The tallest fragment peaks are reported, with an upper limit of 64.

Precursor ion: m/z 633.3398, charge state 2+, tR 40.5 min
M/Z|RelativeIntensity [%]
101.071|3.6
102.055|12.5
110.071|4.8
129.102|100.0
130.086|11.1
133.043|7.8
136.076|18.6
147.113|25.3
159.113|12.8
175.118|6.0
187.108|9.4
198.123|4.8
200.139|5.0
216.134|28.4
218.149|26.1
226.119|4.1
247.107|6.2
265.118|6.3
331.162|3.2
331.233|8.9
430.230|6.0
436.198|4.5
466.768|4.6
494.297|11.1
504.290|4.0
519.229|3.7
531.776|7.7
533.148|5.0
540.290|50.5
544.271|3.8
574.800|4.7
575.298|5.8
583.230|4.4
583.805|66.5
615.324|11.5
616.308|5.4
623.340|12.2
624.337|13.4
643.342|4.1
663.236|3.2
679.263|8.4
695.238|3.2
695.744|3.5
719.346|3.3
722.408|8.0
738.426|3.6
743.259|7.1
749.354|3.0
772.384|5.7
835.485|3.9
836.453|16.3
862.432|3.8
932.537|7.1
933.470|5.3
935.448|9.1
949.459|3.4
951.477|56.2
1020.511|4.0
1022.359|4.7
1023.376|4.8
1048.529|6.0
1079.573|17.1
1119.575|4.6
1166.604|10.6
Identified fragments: 102.055 [Imm-E], 129.102 [y1-H2O], 130.086 [y1-NH3], 136.076 [Imm-Y], 147.113 [y1], 159.113 [a2], 187.108 [b2], 198.123 [int(SK-H2O)], 200.139 [y2-H2O], 216.134 [int(SK)], 218.149 [y2], 331.162 [int(SKD)], 331.233 [y3], 430.230 [b4], 494.297 [y4], 531.776 [y9-NH3++], 540.290 [y9++], 544.271 [b5], 574.800 [y10-H2O++], 575.298 [y10-NH3++], 583.805 [y10++], 623.340 [y5], 624.337 [p-H2O++], 643.342 [b6], 722.408 [y6], 772.384 [b7], 836.453 [y7], 933.470 [y8-H2O], 935.448 [b8], 951.477 [y8], 1048.529 [b9], 1079.573 [y9], 1119.575 [b10], 1166.604 [y10]
Call: VSKDNVEYLAK
Confidence: 99%
Chemical formula: C56H92N14O19 | Mass error: -1.0 ppm | Share of listed intensity explained: 80%

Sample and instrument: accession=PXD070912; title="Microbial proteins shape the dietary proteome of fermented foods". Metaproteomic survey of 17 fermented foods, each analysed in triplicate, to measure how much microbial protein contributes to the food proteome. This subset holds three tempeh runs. Sample details: material: tempeh; extract: SDS lysate, S-Trap tryptic peptides. The proteins were cleaved with trypsin. Acquisition: HCD on Orbitrap Exploris 480.